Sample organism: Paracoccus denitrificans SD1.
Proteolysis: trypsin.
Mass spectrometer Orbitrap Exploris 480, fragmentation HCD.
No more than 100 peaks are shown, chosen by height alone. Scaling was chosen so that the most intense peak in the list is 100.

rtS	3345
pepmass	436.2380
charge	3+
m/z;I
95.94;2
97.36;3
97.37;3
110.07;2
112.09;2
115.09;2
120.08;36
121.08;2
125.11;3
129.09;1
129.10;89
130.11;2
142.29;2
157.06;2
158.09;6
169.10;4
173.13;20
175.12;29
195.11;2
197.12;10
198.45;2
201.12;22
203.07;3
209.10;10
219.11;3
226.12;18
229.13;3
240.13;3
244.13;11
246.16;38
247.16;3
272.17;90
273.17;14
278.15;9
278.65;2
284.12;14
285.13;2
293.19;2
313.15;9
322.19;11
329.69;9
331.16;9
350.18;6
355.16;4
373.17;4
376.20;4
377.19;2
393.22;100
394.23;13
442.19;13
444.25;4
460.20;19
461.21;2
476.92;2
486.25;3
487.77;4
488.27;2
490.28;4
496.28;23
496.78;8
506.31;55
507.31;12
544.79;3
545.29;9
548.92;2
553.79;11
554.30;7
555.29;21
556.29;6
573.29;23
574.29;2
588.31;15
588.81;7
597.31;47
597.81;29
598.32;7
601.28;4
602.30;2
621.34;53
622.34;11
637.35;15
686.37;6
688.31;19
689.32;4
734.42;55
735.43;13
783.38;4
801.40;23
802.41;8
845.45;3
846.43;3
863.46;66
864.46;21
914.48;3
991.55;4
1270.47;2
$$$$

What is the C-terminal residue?
The residue is arginine (R).

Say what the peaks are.
393.22 = y3, 863.46 = y7, 506.31 = y4, 734.42 = y6, 621.34 = y5, 597.31 = y10²⁺, 246.16 = y2, 120.08 = imm F, 597.81 = y10²⁺ 13C, 175.12 = y1, 801.40 = b7, 496.28 = y8²⁺, 573.29 = b5, 201.12 = b2, 864.46 = y7 13C, 173.13 = a2, 460.20 = int SDKE, 588.31 = y10-H2O²⁺, 735.43 = y6 13C, 394.23 = y3 13C, 507.31 = y4 13C, 244.13 = int DK, 622.34 = y5 13C, 553.79 = y9²⁺, 197.12 = y3²⁺, 545.29 = a5, 313.15 = int SDK-H2O, 331.16 = int SDK, 496.78 = y8²⁺ 13C, 802.41 = b7 13C, 554.30 = y9²⁺ 13C, 598.32 = y10²⁺ 13C2, 588.81 = y10-H2O²⁺ 13C, 158.09 = y1-NH3, 686.37 = b6, 373.17 = int DKE, 991.55 = y8, 444.25 = b4, 355.16 = int DKE-H2O, 376.20 = y3-NH3, 487.77 = y8-NH3²⁺, 229.13 = y2-NH3, 544.79 = y9-H2O²⁺, 486.25 = int DKEI, 845.45 = y7-H2O, 203.07 = int SD, 914.48 = b8, 219.11 = int FA, 247.16 = y2 13C, 488.27 = y8-NH3²⁺ 13C, 121.08 = imm F 13C, 112.09 = imm R-NH3

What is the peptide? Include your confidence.
LSDKEIDLFAR 99%

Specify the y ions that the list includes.
y1, y2, y3, y4, y5, y6, y7, y8, y9 and y10.

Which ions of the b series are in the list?
b2, b4, b5, b6, b7 and b8.

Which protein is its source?
Amidohydrolase (Pden_3916, A1B8Y8), residues 272 to 282.